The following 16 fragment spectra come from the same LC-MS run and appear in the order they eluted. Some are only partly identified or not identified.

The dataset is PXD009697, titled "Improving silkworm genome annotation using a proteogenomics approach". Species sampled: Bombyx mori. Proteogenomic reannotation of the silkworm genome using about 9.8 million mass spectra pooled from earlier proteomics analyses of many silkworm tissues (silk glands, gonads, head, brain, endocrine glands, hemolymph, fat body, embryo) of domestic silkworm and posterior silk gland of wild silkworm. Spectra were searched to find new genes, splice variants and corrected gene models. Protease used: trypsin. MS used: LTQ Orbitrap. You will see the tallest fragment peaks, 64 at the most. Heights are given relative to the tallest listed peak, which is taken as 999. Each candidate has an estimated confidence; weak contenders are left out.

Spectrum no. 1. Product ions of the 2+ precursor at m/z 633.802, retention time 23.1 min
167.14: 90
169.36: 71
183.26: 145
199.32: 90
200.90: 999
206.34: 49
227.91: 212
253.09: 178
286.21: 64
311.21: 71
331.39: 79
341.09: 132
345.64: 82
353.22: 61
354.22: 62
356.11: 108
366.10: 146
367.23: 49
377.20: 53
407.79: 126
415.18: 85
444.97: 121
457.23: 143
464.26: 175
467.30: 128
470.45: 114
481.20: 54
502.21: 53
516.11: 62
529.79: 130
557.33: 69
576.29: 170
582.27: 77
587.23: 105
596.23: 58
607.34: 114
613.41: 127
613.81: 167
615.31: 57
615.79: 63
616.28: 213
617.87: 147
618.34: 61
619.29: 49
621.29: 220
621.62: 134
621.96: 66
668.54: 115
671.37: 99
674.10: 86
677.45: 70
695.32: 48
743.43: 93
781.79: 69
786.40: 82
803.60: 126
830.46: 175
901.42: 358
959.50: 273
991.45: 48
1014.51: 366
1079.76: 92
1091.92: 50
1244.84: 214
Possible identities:
* DHLDN(+0.98)NPALEK [near certain]
Intensity explained: 18%; Stretches of unproven order: P7-L9, E10-K11
Fragment assignments:
557.33,y5
671.37,y6
786.40,y7
901.42,y8
1014.51,y9
576.29,y10++
253.09,b2
481.20,b4
596.23,b5
991.45,b9

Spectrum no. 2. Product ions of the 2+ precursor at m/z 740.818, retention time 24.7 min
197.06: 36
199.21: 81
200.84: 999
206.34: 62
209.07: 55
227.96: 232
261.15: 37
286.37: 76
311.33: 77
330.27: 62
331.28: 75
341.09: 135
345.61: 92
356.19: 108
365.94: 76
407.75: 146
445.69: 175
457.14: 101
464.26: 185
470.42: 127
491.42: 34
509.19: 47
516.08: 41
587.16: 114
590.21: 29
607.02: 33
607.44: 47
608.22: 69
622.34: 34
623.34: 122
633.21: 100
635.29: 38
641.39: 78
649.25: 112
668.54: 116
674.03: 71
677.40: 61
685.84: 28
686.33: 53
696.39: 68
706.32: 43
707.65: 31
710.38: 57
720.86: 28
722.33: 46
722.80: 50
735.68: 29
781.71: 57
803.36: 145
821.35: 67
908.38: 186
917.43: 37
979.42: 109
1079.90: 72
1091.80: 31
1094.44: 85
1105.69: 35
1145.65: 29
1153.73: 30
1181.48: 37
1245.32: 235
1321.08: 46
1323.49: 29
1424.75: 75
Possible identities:
* LDASDASDATEEEK [very likely]
Intensity explained: 13%; Termini: one end was not made by the enzyme; Stretches of unproven order: L1-A3, T10-K14
Fragment assignments:
635.29,y5
706.32,y6
821.35,y7
908.38,y8
979.42,y9
1094.44,y10
1181.48,y11
445.69,y8-H2O++

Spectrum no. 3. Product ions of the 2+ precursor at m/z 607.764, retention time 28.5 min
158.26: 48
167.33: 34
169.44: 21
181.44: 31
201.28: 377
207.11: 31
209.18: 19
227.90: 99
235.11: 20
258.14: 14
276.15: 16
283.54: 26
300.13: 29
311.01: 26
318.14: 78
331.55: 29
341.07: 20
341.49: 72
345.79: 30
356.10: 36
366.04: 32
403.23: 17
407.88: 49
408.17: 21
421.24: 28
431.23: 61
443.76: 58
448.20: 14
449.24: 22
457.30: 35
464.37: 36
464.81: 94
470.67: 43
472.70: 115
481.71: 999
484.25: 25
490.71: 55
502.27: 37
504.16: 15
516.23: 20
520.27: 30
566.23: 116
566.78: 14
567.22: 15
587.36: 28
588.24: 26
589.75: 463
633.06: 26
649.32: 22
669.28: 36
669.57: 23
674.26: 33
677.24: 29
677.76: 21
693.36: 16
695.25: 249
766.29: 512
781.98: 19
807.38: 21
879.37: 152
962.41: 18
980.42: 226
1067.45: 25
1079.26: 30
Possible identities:
* FSTLAEC[+58.0055]EQ[+0.9840]K [very likely]
Fragment assignments:
276.15,y2
695.25,y5
766.29,y6
879.37,y7
980.42,y8
490.71,y8++
1067.45,y9
235.11,b2
449.24,b4
520.27,b5
649.32,b6
258.14,y2-H2O
677.24,y5-H2O
962.41,y8-H2O
481.71,y8-H2O++
318.14,b3-H2O
431.23,b4-H2O
502.27,b5-H2O
207.11,a2
421.24,a4

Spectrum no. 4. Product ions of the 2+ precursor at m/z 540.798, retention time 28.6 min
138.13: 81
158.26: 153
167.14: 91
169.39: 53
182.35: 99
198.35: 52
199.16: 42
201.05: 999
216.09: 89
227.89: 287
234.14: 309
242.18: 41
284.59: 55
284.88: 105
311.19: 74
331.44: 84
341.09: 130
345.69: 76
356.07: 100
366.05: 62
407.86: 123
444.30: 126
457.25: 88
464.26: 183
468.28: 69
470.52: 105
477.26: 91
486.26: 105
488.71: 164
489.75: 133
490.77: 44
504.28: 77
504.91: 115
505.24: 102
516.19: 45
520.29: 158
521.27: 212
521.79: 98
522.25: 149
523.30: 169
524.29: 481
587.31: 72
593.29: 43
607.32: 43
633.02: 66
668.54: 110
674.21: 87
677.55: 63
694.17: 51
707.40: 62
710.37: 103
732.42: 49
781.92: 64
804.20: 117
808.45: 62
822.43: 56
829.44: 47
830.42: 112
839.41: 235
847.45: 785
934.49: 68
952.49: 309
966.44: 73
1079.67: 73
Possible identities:
* KLEFTIN(+0.98)SK [near certain]
Intensity explained: 24%; Stretches of unproven order: F4-I6
Fragment assignments:
234.14,y2
710.37,y6
839.41,y7
952.49,y8
242.18,b2
732.42,b6
847.45,b7
934.49,b8
829.44,b7-H2O
830.42,b7-NH3

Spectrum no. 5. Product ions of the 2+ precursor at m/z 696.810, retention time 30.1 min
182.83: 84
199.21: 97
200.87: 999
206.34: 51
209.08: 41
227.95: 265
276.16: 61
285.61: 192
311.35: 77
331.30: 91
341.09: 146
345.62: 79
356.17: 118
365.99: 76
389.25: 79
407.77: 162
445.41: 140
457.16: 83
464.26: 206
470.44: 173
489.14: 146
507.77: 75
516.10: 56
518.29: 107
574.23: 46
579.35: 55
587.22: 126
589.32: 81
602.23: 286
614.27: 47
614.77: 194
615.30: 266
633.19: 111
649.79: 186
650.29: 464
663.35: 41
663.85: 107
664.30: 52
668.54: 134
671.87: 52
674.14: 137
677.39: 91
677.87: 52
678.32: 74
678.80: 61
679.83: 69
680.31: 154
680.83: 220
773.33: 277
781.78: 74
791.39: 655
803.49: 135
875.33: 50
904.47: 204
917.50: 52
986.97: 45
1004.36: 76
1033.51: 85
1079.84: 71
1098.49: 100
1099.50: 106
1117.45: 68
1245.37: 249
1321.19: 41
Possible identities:
* DDEQ(+0.98)ISN(+0.98)AEITR [near certain]
Intensity explained: 22%; Stretches of unproven order: D1-E3, S6-N7, T11-R12
Fragment assignments:
276.16,y2
389.25,y3
518.29,y4
589.32,y5
791.39,y7
904.47,y8
1033.51,y9
489.14,b4
602.23,b5
875.33,b8
1004.36,b9
1117.45,b10
574.23,a5

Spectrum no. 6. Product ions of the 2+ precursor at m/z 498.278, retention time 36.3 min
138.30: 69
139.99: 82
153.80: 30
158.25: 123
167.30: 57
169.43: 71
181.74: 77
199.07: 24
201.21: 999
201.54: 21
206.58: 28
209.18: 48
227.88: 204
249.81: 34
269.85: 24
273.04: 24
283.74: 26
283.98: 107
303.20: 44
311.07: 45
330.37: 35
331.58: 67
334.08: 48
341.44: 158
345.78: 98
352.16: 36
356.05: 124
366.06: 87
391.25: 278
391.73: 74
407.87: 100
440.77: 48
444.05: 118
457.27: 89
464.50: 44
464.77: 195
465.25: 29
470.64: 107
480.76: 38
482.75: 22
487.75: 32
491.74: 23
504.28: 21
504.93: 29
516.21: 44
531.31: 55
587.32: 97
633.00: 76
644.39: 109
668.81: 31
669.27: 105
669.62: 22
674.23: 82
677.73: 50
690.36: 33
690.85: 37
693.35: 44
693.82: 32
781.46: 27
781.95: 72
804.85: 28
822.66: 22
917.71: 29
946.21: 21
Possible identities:
* N(+0.98)VHIIDGVK [likely]
Fragment assignments:
303.20,y3
531.31,y5
644.39,y6
781.46,y7
440.77,y8++
352.16,b3
465.25,b4
693.35,b6

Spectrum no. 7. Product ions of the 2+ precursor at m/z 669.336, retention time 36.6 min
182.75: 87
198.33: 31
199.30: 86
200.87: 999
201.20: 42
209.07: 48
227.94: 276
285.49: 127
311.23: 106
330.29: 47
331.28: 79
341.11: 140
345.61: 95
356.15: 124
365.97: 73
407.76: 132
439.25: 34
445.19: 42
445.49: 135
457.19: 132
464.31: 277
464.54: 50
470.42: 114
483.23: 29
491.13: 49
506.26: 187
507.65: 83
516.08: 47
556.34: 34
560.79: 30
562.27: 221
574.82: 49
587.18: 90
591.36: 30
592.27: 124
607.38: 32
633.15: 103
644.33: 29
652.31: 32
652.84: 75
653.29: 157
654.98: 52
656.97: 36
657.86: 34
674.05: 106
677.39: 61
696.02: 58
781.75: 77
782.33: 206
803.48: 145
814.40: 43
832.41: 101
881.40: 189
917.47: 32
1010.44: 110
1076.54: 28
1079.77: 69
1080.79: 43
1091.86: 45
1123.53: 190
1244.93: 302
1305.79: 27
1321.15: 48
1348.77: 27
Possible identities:
* TILEVEM(+15.99)PFDK [near certain]
Intensity explained: 22%; Termini: one end was not made by the enzyme; Stretches of unproven order: T1-I2, P8-K11
Fragment assignments:
506.26,y4
653.29,y5
782.33,y6
881.40,y7
1010.44,y8
1123.53,y9
562.27,y9++
556.34,b5
832.41,b7
439.25,b4-H2O
814.40,b7-H2O

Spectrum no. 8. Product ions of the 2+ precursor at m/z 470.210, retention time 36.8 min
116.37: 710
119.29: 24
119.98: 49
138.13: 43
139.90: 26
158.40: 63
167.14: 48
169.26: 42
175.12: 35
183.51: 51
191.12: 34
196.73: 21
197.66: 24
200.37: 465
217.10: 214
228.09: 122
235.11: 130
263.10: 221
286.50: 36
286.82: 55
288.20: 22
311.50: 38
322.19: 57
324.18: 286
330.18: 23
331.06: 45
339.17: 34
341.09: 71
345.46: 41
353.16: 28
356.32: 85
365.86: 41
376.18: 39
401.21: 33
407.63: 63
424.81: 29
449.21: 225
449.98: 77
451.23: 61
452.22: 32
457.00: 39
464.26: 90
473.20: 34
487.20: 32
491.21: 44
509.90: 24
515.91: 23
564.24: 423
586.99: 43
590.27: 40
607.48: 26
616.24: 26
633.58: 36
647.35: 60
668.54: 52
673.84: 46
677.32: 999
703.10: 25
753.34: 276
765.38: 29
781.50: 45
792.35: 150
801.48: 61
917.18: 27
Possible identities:
* DFIDC[+58.0055]IR [toss-up]
Fragment assignments:
175.12,y1
288.20,y2
449.21,y3
564.24,y4
677.32,y5
339.17,y5++
263.10,b2
376.18,b3
491.21,b4
473.20,b4-H2O
235.11,a2

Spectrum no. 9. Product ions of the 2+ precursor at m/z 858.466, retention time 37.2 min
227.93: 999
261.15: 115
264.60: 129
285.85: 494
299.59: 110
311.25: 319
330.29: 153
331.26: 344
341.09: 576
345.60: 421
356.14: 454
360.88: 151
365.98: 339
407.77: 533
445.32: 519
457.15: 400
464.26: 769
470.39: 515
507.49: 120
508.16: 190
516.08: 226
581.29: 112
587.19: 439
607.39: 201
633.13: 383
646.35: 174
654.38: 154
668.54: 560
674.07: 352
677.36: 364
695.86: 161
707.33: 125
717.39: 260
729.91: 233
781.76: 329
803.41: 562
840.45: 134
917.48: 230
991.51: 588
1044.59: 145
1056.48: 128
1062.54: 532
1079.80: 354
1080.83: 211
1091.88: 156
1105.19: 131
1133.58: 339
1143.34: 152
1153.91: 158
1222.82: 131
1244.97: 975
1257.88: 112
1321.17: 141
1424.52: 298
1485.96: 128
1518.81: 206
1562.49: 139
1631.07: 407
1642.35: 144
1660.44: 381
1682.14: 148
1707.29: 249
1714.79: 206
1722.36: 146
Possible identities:
* AADVLLAAHHASEAALR [likely]
Fragment assignments:
646.35,y6
717.39,y7
991.51,y9
1062.54,y10
1133.58,y11
729.91,y14++
654.38,b7

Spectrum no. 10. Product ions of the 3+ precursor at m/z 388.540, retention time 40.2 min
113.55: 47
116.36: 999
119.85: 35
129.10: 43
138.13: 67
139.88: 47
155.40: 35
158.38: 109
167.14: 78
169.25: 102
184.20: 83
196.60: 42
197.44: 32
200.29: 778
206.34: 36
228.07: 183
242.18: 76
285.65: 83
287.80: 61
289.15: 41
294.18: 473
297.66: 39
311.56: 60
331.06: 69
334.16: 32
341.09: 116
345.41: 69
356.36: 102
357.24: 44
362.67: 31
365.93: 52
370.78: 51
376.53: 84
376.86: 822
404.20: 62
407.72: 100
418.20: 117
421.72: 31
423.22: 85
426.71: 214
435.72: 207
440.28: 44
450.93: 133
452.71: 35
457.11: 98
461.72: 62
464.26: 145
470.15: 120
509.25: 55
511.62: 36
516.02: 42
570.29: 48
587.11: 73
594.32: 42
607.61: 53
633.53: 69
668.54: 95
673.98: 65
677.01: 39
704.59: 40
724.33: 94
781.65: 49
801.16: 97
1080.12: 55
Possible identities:
* KLPTGN(-17.03)FEFK [likely]
Fragment assignments:
294.18,y2
423.22,y3
570.29,y4
285.65,y4++
334.16,y5++
724.33,y6
362.67,y6++
461.72,y8++
242.18,b2
440.28,b4
594.32,b6
297.66,b6++
435.72,b8++
509.25,b9++
129.10,y1-H2O
452.71,y8-H2O++
289.15,b6-NH3++
426.71,b8-H2O++

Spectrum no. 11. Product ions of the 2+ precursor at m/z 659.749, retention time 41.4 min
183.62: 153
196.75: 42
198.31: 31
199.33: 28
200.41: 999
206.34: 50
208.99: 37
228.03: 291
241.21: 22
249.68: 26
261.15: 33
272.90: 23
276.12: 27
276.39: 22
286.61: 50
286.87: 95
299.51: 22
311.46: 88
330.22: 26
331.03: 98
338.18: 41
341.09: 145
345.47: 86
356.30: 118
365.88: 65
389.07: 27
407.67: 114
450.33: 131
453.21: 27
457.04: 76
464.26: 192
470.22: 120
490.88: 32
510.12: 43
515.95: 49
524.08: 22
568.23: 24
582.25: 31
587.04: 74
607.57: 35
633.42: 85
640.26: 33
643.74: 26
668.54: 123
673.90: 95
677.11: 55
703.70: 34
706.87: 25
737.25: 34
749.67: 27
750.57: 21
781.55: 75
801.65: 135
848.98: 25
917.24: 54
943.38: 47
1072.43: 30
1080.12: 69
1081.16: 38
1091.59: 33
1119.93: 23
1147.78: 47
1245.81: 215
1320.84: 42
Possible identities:
* N(+0.98)MQ(+0.98)DM(+15.99)VEDYR [likely]
Fragment assignments:
338.18,y2
453.21,y3
582.25,y4
943.38,y7
737.25,b6

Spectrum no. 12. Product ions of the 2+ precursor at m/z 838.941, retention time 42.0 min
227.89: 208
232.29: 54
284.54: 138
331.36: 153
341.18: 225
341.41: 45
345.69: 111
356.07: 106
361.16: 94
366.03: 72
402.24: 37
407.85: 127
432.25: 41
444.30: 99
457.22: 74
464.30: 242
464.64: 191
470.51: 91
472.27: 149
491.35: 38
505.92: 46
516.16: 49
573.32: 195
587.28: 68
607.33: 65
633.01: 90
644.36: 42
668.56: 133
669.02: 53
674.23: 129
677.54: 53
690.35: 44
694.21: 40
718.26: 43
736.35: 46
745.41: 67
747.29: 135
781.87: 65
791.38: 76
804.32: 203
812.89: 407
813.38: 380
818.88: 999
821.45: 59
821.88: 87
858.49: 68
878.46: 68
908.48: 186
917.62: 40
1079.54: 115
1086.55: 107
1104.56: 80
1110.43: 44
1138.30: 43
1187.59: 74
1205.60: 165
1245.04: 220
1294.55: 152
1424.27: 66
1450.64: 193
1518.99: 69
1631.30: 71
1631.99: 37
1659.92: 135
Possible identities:
* N(+0.98)MAVTTSLITATPDLK [likely]
Fragment assignments:
472.27,y4
573.32,y5
644.36,y6
745.41,y7
858.49,y8
1104.56,b11
1205.60,b12
1086.55,b11-H2O
1187.59,b12-H2O

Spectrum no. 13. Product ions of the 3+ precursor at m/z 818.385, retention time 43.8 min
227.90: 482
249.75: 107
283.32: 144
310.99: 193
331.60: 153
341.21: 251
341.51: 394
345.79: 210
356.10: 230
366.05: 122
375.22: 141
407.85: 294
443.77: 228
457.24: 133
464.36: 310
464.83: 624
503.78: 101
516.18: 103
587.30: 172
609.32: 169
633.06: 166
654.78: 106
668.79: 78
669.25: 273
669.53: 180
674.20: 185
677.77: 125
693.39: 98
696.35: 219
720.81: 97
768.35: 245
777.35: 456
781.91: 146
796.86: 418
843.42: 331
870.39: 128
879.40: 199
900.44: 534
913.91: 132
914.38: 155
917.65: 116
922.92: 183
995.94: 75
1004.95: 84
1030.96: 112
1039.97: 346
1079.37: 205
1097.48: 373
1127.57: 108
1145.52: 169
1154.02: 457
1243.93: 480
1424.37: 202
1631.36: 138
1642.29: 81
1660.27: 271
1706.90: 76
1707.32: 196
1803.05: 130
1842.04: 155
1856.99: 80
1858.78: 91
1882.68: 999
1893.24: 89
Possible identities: no confident match

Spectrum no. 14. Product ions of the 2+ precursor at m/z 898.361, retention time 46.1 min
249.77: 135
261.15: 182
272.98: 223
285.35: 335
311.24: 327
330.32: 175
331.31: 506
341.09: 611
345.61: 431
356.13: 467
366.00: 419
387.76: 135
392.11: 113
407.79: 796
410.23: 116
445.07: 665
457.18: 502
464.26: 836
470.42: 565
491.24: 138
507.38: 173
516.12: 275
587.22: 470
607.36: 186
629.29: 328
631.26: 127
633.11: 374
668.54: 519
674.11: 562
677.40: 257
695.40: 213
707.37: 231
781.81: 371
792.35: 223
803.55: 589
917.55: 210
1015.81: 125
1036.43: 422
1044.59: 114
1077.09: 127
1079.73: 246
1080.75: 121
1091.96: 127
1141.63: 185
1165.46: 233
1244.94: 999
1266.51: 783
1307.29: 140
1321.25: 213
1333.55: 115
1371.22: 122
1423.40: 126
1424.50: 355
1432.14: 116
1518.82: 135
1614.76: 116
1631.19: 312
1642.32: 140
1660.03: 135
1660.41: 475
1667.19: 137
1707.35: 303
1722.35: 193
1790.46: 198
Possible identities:
* N(+0.98)ADDITQ(+0.98)DEYGDFYK [likely]
Fragment assignments:
629.29,y5
792.35,y6
1036.43,y8
1165.46,y9
1266.51,y10
631.26,b6

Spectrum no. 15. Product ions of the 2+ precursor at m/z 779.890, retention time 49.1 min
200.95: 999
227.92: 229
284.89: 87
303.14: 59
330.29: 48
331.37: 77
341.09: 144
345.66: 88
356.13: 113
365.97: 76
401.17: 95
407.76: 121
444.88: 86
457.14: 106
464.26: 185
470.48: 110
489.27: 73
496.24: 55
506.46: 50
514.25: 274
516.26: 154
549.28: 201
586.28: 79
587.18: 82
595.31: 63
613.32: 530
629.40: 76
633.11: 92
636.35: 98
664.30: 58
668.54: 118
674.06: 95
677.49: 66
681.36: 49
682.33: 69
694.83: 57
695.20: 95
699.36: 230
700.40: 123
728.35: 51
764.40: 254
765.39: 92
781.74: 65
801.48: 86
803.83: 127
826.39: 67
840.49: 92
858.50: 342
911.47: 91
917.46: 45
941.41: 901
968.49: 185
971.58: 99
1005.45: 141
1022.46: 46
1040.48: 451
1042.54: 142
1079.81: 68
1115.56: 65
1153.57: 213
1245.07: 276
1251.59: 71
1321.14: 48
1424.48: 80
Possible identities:
* AGLSDFGFGAFSGLGR [very likely]
Intensity explained: 10%; Termini: one end was not made by the enzyme; Stretches of unproven order: A1-D5, G9-A10, S12-R16
Fragment assignments:
489.27,y5
636.35,y6
764.40,y8
911.47,y9
968.49,y10
1115.56,y11
549.28,y11-H2O++

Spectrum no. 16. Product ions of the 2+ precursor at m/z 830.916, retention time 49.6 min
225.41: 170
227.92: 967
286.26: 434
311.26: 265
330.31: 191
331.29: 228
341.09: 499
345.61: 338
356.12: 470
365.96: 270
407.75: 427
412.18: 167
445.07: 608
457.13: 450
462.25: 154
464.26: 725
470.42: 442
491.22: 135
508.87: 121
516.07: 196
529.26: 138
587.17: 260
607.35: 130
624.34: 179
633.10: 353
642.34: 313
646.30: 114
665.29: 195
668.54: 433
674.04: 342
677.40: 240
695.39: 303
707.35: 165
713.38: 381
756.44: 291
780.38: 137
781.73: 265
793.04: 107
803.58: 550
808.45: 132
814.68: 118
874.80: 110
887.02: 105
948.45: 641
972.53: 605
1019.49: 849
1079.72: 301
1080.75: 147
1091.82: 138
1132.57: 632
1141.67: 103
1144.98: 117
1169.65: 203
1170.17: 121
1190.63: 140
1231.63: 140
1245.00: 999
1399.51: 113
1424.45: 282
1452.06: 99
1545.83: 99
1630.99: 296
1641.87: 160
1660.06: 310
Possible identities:
* SGGLDVLALN(+0.98)EEDVTK [very likely]
Intensity explained: 20%; Stretches of unproven order: S1-D5, L9-E12, D13-K16
Fragment assignments:
462.25,y4
948.45,y8
1019.49,y9
1132.57,y10
1231.63,y11
529.26,b6
642.34,b7
713.38,b8
412.18,b5-H2O
624.34,b7-H2O
808.45,b9-H2O